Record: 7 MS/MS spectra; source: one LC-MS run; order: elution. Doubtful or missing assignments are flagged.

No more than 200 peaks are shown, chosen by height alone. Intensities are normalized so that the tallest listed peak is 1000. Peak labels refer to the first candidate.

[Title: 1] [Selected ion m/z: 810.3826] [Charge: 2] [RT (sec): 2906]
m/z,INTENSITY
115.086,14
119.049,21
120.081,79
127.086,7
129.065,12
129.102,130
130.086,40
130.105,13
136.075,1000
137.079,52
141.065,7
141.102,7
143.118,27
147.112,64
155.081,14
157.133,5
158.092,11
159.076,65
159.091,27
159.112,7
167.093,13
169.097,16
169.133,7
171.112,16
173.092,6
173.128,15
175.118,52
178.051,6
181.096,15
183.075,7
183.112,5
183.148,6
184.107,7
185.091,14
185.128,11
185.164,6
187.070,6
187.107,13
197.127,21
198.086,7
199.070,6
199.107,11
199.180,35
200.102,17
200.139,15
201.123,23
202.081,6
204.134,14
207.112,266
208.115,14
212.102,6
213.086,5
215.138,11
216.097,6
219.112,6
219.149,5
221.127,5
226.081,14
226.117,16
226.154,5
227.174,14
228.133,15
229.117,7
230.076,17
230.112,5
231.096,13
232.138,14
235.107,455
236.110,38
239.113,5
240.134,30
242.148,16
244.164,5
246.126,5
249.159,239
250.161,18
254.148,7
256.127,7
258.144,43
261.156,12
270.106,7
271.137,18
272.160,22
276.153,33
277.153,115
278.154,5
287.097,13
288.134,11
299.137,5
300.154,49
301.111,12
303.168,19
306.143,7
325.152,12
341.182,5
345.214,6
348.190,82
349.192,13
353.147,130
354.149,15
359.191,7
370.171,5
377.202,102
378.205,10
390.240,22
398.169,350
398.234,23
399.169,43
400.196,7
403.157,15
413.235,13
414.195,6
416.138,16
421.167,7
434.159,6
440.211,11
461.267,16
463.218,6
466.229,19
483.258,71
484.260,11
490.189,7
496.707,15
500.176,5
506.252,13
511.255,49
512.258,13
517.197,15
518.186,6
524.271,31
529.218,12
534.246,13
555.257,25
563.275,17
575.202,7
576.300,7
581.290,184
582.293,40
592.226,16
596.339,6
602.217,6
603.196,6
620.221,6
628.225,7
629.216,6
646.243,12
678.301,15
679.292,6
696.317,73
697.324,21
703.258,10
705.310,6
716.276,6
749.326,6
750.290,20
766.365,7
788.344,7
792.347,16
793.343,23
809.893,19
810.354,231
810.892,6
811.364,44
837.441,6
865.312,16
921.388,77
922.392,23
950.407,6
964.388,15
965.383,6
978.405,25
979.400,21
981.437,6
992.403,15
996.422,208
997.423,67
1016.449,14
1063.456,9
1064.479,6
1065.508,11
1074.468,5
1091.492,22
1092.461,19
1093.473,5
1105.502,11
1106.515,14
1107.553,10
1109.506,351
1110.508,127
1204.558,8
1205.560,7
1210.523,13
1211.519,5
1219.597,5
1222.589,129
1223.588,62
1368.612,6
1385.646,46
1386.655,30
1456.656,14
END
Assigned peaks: [(147.11, "y1"), (276.15, "y2"), (377.20, "y3"), (524.27, "y4"), (581.29, "y5"), (696.32, "y6"), (996.42, "y8"), (1109.51, "y9"), (555.26, "y9++"), (1222.59, "y10"), (1385.65, "y11"), (235.11, "b2"), (398.17, "b3"), (511.26, "b4"), (129.10, "y1-H2O"), (130.09, "y1-NH3"), (258.14, "y2-H2O"), (359.19, "y3-H2O"), (563.28, "y5-H2O"), (678.30, "y6-H2O"), (679.29, "y6-NH3"), (792.35, "y7-H2O"), (978.41, "y8-H2O"), (1091.49, "y9-H2O"), (207.11, "a2"), (370.17, "a3"), (483.26, "a4"), (199.18, "internal II-CO"), (202.08, "internal ND-CO"), (213.09, "internal TE-H2O"), (227.17, "internal II"), (230.08, "internal ND"), (231.10, "internal TE"), (249.16, "internal YI-CO"), (272.16, "internal IE[Carbamidomethyl]-CO"), (277.15, "internal YI"), (287.10, "internal NDG"), (288.13, "internal GFT-H2O"), (300.15, "internal IE[Carbamidomethyl]"), (301.11, "internal E[Carbamidomethyl]N"), (306.14, "internal GFT"), (348.19, "internal AYI"), (390.24, "internal YII"), (413.24, "internal IIE[Carbamidomethyl]"), (414.20, "internal IE[Carbamidomethyl]N"), (416.14, "internal E[Carbamidomethyl]ND"), (421.17, "internal DGFT"), (576.30, "internal YIIE[Carbamidomethyl]"), (120.08, "F immonium"), (136.08, "Y immonium"), (130.11, "y1-H2O 13C"), (137.08, "Y immonium 13C"), (208.12, "a2 13C"), (236.11, "b2 13C"), (250.16, "internal YI-CO 13C"), (278.15, "internal YI 13C"), (349.19, "internal AYI 13C"), (378.21, "y3 13C"), (399.17, "b3 13C"), (484.26, "a4 13C"), (512.26, "b4 13C"), (582.29, "y5 13C"), (697.32, "y6 13C"), (979.40, "y8-H2O 13C"), (997.42, "y8 13C"), (1110.51, "y9 13C"), (1223.59, "y10 13C"), (1386.66, "y11 13C")]
Candidate: YAYIIE[Carbamidomethyl]NDGFTEK 75%

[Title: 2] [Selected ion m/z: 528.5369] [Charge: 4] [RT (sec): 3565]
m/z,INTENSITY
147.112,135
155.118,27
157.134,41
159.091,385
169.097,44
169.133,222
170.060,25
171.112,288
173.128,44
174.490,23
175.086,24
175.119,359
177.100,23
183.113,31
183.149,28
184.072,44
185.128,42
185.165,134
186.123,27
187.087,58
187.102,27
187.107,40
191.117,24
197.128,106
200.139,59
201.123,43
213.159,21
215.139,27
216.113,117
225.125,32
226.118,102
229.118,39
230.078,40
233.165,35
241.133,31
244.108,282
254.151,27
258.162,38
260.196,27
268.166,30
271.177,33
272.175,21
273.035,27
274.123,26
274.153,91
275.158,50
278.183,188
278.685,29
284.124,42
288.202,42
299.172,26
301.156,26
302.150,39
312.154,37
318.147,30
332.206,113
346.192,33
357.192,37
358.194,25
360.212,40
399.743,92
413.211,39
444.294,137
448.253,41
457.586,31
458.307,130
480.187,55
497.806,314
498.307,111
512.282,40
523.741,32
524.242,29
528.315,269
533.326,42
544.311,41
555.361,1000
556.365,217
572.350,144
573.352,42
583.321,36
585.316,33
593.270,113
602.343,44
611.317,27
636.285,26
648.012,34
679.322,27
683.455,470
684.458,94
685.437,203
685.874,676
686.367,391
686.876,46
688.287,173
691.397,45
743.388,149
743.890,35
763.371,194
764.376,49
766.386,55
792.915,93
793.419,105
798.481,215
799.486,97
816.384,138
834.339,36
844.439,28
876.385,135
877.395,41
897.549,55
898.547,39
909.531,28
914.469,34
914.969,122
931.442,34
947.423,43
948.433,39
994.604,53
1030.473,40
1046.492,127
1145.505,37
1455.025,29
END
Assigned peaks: [(175.12, "y1"), (288.20, "y2"), (458.31, "y4"), (555.36, "y5"), (278.18, "y5++"), (683.46, "y6"), (798.48, "y7"), (399.74, "y7++"), (897.55, "y8"), (994.60, "y9"), (497.81, "y9++"), (332.21, "y9+++"), (533.33, "y10++"), (685.87, "y13++"), (457.59, "y13+++"), (743.39, "y14++"), (792.92, "y15++"), (914.47, "y17++"), (171.11, "b2"), (1046.49, "b10"), (271.18, "y2-NH3"), (169.10, "internal PA"), (169.13, "internal PV-CO"), (185.17, "internal VI-CO"), (197.13, "internal PV"), (213.16, "internal VI"), (216.11, "internal GW-CO"), (244.11, "internal GW"), (268.17, "internal APV"), (284.12, "internal DPA"), (312.15, "internal VDP"), (357.19, "internal IGW"), (159.09, "W immonium"), (278.69, "y5++ 13C"), (498.31, "y9++ 13C"), (556.37, "y5 13C"), (684.46, "y6 13C"), (743.89, "y14++ 13C"), (793.42, "y15++ 13C"), (799.49, "y7 13C"), (898.55, "y8 13C")]
Candidate: AVIGWVDPADAPVDKPGLLR, carrying a sodium ion in place of a proton (+21.982 Da) at an undetermined site 90%

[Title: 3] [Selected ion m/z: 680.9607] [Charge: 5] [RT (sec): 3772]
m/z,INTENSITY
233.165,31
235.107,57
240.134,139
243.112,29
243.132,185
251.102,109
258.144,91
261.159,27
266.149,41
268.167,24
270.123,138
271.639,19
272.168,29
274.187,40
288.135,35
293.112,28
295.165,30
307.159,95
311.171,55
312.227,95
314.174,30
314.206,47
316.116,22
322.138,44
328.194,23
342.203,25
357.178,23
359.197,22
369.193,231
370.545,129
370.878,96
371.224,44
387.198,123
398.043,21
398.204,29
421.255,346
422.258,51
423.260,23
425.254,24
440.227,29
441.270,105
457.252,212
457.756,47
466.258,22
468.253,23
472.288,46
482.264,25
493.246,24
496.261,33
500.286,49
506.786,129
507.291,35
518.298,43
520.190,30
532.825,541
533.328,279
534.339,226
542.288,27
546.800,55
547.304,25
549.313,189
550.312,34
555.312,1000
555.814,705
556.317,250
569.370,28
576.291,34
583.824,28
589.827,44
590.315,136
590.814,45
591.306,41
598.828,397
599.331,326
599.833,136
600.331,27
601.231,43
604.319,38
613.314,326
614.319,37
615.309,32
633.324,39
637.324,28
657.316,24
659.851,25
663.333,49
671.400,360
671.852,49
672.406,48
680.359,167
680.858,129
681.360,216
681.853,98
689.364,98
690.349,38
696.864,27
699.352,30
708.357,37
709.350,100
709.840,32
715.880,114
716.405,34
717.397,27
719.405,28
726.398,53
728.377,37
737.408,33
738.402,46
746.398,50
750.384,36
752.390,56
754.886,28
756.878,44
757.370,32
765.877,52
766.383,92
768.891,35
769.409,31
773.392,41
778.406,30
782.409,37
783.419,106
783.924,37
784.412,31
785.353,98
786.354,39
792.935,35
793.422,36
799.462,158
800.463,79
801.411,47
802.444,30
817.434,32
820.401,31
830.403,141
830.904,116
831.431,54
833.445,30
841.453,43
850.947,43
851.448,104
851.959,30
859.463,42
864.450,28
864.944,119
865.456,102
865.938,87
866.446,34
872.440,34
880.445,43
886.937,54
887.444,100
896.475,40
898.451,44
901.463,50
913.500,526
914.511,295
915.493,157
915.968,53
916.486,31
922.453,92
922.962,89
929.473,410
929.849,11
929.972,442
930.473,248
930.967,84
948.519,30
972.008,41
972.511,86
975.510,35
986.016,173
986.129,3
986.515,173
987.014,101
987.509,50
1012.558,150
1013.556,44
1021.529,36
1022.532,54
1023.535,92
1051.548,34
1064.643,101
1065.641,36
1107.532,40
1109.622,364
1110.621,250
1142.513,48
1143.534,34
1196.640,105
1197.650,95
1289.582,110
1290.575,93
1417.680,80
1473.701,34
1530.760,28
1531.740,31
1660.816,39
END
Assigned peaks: [(274.19, "y2"), (421.26, "y3"), (534.34, "y4"), (671.40, "y5"), (799.46, "y6"), (913.50, "y7"), (457.25, "y7++"), (1012.56, "y8"), (506.79, "y8++"), (1109.62, "y9"), (555.31, "y9++"), (370.55, "y9+++"), (1196.64, "y10"), (598.83, "y10++"), (715.88, "y12++"), (312.23, "b3"), (441.27, "b4"), (569.37, "b5"), (726.40, "b12++"), (783.42, "b14++"), (864.94, "b15++"), (929.47, "b16++"), (986.02, "b17++"), (1021.53, "b18++"), (896.48, "y7-NH3"), (546.80, "y9-NH3++"), (589.83, "y10-H2O++"), (590.32, "y10-NH3++"), (671.85, "y11-NH3++"), (717.40, "b12-H2O++"), (746.40, "b13-NH3++"), (850.95, "prec++++"), (233.17, "internal IF-CO"), (235.11, "internal AY"), (240.13, "internal EK-H2O"), (243.13, "internal LE"), (251.10, "internal YS"), (258.14, "internal EK"), (261.16, "internal IF"), (293.11, "internal YE"), (311.17, "internal PVN"), (322.14, "internal AYS"), (342.20, "internal VLE"), (398.20, "internal SPVN"), (518.30, "internal LEKF"), (576.29, "internal PVNQH"), (370.88, "y9+++ 13C"), (422.26, "y3 13C"), (423.26, "y3 13C2"), (457.76, "y7++ 13C"), (507.29, "y8++ 13C"), (547.30, "y9-NH3++ 13C"), (555.81, "y9++ 13C"), (556.32, "y9++ 13C2"), (590.81, "y10-NH3++ 13C"), (599.33, "y10++ 13C"), (599.83, "y10++ 13C2"), (600.33, "y10++ 13C3"), (672.41, "y5 13C"), (783.92, "b14++ 13C"), (800.46, "y6 13C"), (914.51, "y7 13C"), (929.97, "b16++ 13C"), (930.47, "b16++ 13C2"), (930.97, "b16++ 13C3"), (986.52, "b17++ 13C"), (987.01, "b17++ 13C2"), (987.51, "b17++ 13C3"), (1013.56, "y8 13C"), (1110.62, "y9 13C"), (1197.65, "y10 13C")]
Candidate: VVLEKFDIELAH[Carbamidomethyl]GGYELAYSPVNQHIFVR 30%; VVLEKFD[Carbamidomethyl]IELAHGGYELAYSPVNQHIFVR 15%; VVLEKFDIE[Carbamidomethyl]LAHGGYELAYSPVNQHIFVR 15%
Too few site-determining ions to place the modification firmly.

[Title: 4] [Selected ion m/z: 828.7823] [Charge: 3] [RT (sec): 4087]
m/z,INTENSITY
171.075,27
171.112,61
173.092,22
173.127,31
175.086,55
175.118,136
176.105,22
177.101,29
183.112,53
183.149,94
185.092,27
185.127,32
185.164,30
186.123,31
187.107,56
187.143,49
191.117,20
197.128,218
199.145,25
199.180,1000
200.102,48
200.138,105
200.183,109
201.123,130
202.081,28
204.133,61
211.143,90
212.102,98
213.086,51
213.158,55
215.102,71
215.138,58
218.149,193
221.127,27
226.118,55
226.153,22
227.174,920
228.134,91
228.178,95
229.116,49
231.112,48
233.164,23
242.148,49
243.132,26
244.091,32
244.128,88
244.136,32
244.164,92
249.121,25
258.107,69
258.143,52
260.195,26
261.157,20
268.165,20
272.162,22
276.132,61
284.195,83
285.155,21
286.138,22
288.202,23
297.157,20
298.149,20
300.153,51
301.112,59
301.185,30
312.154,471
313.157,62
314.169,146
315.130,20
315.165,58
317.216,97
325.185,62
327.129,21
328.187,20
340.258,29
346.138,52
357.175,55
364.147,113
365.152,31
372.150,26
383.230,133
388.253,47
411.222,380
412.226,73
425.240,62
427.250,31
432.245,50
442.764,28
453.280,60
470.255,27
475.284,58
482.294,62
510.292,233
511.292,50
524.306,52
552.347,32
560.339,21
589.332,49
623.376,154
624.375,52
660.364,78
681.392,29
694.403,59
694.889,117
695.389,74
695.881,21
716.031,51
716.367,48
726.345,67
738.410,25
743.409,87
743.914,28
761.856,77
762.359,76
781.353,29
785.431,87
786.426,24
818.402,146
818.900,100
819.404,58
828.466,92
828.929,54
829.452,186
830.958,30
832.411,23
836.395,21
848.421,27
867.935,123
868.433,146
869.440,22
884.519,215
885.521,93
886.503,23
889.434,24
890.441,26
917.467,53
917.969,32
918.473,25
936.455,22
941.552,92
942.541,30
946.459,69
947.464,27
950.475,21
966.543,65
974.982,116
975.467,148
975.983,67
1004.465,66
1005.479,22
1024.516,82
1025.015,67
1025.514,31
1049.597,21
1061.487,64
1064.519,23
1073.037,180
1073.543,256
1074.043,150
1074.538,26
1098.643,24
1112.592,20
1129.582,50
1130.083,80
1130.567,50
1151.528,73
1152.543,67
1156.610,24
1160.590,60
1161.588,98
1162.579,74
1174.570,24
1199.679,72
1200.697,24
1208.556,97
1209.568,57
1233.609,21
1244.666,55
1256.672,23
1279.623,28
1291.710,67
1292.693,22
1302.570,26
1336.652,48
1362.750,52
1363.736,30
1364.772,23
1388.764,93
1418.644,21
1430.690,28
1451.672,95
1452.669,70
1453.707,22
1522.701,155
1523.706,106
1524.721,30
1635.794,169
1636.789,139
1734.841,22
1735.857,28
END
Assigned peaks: [(218.15, "y2"), (317.22, "y3"), (388.25, "y4"), (475.28, "y5"), (589.33, "y6"), (660.36, "y7"), (832.41, "y8"), (946.46, "y9"), (1061.49, "y10"), (1208.56, "y11"), (1336.65, "y12"), (1451.67, "y13"), (726.35, "y13++"), (1522.70, "y14"), (761.86, "y14++"), (1635.79, "y15"), (818.40, "y15++"), (1734.84, "y16"), (867.94, "y16++"), (917.47, "y17++"), (974.98, "y18++"), (1024.52, "y19++"), (1073.04, "y20++"), (1129.58, "y21++"), (227.17, "b2"), (340.26, "b3"), (200.14, "y2-H2O"), (201.12, "y2-NH3"), (1064.52, "y20-NH3++"), (199.18, "a2"), (242.15, "internal AVA"), (258.14, "internal SAV"), (284.20, "internal VLA"), (300.15, "internal LAD"), (312.15, "internal PVD"), (314.17, "internal VDV"), (315.17, "internal ADK"), (411.22, "internal PVDV"), (425.24, "internal LPVD"), (427.25, "internal DVVL"), (510.29, "internal PVDVV"), (623.38, "internal PVDVVL"), (200.18, "a2 13C"), (228.18, "b2 13C"), (313.16, "internal PVD 13C"), (412.23, "internal PVDV 13C"), (511.29, "internal PVDVV 13C"), (624.38, "internal PVDVVL 13C"), (762.36, "y14++ 13C"), (818.90, "y15++ 13C"), (819.40, "y15++ 13C2"), (868.43, "y16++ 13C"), (917.97, "y17++ 13C"), (918.47, "y17++ 13C2"), (947.46, "y9 13C"), (1025.02, "y19++ 13C"), (1025.51, "y19++ 13C2"), (1073.54, "y20++ 13C"), (1074.04, "y20++ 13C2"), (1074.54, "y20++ 13C3"), (1130.08, "y21++ 13C"), (1209.57, "y11 13C"), (1452.67, "y13 13C"), (1523.71, "y14 13C"), (1524.72, "y14 13C2"), (1636.79, "y15 13C"), (1735.86, "y16 13C")]
Candidate: LILPVDVVLADKFDND[Carbamidomethyl]ANSAVAK 65%

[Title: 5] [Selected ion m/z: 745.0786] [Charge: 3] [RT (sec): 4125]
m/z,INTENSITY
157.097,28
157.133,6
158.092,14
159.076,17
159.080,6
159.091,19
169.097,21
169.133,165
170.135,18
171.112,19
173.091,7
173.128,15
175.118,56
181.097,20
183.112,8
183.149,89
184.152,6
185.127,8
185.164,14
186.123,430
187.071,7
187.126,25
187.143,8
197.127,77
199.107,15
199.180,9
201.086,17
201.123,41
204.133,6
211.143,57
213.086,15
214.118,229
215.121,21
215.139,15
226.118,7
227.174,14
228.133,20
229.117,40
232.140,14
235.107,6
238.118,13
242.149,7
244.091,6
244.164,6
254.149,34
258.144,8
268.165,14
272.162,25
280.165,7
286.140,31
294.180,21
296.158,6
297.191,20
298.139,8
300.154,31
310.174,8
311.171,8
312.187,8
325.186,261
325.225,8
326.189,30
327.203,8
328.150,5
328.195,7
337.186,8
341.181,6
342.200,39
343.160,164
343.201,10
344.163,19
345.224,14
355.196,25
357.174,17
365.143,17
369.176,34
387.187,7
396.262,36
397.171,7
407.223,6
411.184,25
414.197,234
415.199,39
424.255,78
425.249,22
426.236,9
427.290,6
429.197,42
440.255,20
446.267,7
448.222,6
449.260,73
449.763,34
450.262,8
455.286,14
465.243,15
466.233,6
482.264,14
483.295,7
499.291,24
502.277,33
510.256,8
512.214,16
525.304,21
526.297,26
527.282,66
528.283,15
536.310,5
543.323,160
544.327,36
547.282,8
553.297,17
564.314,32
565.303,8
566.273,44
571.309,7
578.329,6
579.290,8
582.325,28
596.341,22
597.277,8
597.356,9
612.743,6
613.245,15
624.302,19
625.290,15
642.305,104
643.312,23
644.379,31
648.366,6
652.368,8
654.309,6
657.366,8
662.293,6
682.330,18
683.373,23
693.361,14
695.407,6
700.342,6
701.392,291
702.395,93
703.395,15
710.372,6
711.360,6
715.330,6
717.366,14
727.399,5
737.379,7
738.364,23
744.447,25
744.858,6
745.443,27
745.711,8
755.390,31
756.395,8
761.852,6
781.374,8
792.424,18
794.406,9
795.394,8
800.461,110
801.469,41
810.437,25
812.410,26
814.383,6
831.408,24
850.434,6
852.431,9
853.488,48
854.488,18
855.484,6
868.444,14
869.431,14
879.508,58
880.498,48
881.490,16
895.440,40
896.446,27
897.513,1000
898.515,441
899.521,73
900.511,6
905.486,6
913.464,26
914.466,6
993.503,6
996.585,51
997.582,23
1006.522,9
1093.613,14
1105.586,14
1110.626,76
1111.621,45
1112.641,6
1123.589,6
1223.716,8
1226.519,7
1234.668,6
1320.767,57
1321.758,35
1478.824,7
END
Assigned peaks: [(175.12, "y1"), (232.14, "y2"), (345.22, "y3"), (446.27, "y4"), (543.32, "y5"), (272.16, "y5++"), (701.39, "y7"), (800.46, "y8"), (897.51, "y9"), (449.26, "y9++"), (996.59, "y10"), (1110.63, "y11"), (1223.72, "y12"), (1320.77, "y13"), (1478.82, "y15"), (214.12, "b2"), (343.16, "b3"), (414.20, "b4"), (527.28, "b5"), (642.31, "b6"), (755.39, "b7"), (812.41, "b8"), (913.46, "b9"), (1123.59, "b11"), (158.09, "y1-NH3"), (328.20, "y3-NH3"), (526.30, "y5-NH3"), (879.51, "y9-H2O"), (440.26, "y9-H2O++"), (652.37, "y13-NH3++"), (624.30, "b6-H2O"), (737.38, "b7-H2O"), (794.41, "b8-H2O"), (895.44, "b9-H2O"), (1105.59, "b11-H2O"), (186.12, "a2"), (727.40, "a7"), (157.10, "internal VG"), (157.13, "internal AI-CO"), (159.08, "internal GT"), (169.13, "internal VP-CO"), (171.11, "internal LG"), (173.09, "internal EA-CO"), (181.10, "internal TP-H2O"), (183.15, "internal PI-CO"), (185.13, "internal AI"), (187.14, "internal TL-CO"), (197.13, "internal VP"), (199.11, "internal TP"), (201.09, "internal EA"), (201.12, "internal VE-CO"), (211.14, "internal PI"), (215.14, "internal TL"), (228.13, "internal IN"), (229.12, "internal VE"), (254.15, "internal PVG"), (258.14, "internal VGT"), (286.14, "internal DLG"), (300.15, "internal VEA"), (311.17, "internal NVP"), (325.19, "internal PIN"), (327.20, "internal INV"), (342.20, "internal IDL"), (355.20, "internal PVGT"), (357.17, "internal GTPT"), (387.19, "internal DLGT"), (424.26, "internal PINV"), (426.24, "internal TPIN"), (429.20, "internal EAID"), (553.30, "internal PVGTPT"), (170.14, "internal VP-CO 13C"), (184.15, "internal PI-CO 13C"), (187.13, "a2 13C"), (215.12, "b2 13C"), (326.19, "internal PIN 13C"), (343.20, "internal IDL 13C"), (344.16, "b3 13C"), (415.20, "b4 13C"), (449.76, "y9++ 13C"), (450.26, "y9++ 13C2"), (528.28, "b5 13C"), (544.33, "y5 13C"), (643.31, "b6 13C"), (702.40, "y7 13C"), (703.40, "y7 13C2"), (756.40, "b7 13C"), (801.47, "y8 13C"), (896.45, "b9-H2O 13C"), (898.52, "y9 13C"), (899.52, "y9 13C2"), (914.47, "b9 13C"), (997.58, "y10 13C"), (1111.62, "y11 13C")]
Candidate: [Carbamidomethyl]-GVEAIDLGTPINVPVGTPTLGR 70%

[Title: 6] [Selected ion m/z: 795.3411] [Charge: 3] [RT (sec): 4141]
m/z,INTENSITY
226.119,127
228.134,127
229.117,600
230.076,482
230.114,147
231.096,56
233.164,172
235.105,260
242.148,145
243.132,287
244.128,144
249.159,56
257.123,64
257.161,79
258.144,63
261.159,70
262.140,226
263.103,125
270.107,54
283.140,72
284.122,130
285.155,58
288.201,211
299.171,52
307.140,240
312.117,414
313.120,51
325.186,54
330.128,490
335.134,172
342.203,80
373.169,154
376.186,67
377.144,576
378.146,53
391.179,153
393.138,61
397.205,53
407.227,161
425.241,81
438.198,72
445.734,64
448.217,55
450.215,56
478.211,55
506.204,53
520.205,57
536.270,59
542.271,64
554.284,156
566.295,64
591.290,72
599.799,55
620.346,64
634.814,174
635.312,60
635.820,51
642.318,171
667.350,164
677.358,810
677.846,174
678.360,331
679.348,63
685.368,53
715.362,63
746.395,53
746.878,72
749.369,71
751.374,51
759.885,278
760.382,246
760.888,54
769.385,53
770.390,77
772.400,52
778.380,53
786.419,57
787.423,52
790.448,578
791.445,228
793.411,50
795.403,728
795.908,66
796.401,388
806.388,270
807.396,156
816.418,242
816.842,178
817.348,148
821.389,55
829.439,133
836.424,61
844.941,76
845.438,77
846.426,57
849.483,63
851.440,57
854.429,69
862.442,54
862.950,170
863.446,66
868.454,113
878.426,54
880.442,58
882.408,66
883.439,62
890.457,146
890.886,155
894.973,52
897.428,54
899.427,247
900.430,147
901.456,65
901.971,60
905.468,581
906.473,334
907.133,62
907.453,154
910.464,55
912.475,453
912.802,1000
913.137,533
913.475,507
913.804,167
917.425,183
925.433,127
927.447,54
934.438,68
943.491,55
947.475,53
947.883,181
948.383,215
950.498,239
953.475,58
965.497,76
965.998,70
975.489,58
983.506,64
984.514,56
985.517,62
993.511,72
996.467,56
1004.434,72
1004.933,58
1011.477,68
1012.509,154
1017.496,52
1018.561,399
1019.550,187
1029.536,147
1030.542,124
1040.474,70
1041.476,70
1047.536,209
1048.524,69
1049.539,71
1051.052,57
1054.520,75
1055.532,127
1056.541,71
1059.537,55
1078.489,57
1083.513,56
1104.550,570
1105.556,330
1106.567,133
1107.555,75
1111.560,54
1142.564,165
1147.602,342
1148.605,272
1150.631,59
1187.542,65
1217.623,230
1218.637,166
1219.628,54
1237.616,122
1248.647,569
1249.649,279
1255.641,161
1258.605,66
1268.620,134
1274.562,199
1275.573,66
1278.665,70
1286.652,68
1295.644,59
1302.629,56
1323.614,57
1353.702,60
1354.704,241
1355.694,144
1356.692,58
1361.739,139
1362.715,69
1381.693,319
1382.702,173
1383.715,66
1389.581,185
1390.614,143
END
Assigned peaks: [(438.20, "y3"), (566.30, "y4"), (667.35, "y5"), (925.43, "y7"), (1040.47, "y8"), (1187.54, "y9"), (1274.56, "y10"), (1389.58, "y11"), (816.84, "y13++"), (947.88, "y15++"), (1004.43, "y16++"), (230.08, "b2"), (377.14, "b3"), (257.16, "y2-H2O"), (258.14, "y2-NH3"), (778.38, "y6-H2O"), (378.15, "b3 13C"), (817.35, "y13++ 13C"), (948.38, "y15++ 13C"), (1004.93, "y16++ 13C"), (1041.48, "y8 13C"), (1275.57, "y10 13C")]
Candidate: NDFIDFGWDSFDEETKM[Dioxidation]QK 40%

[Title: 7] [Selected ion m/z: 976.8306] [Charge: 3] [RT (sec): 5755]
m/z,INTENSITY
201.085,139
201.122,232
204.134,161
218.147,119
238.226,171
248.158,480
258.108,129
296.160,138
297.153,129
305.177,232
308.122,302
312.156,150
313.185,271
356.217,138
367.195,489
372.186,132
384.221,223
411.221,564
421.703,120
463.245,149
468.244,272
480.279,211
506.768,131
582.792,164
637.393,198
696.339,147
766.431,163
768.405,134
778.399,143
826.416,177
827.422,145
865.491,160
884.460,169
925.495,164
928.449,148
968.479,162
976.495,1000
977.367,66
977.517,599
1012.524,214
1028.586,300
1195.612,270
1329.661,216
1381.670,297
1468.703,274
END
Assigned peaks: [(248.16, "y2"), (411.22, "y3"), (637.39, "y5"), (766.43, "y6"), (865.49, "y7"), (1195.61, "y10"), (1381.67, "y12"), (1468.70, "y13"), (313.19, "b3"), (384.22, "b4"), (826.42, "b8"), (925.50, "b9"), (1012.52, "b10"), (296.16, "b3-NH3"), (367.20, "b4-NH3"), (480.28, "b5-NH3"), (1329.66, "b13-H2O"), (201.09, "internal AE"), (201.12, "internal LS"), (356.22, "internal ELL"), (827.42, "b8 13C")]
Candidate: QALAIAEEVSSTFLSGESD[Carbamidomethyl]AVELLYTK 70%

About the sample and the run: The sample derives from Phaeodactylum tricornutum. Sample conditions: material: cells. Protein cleavage by trypsin. Data acquired on Q Exactive Plus.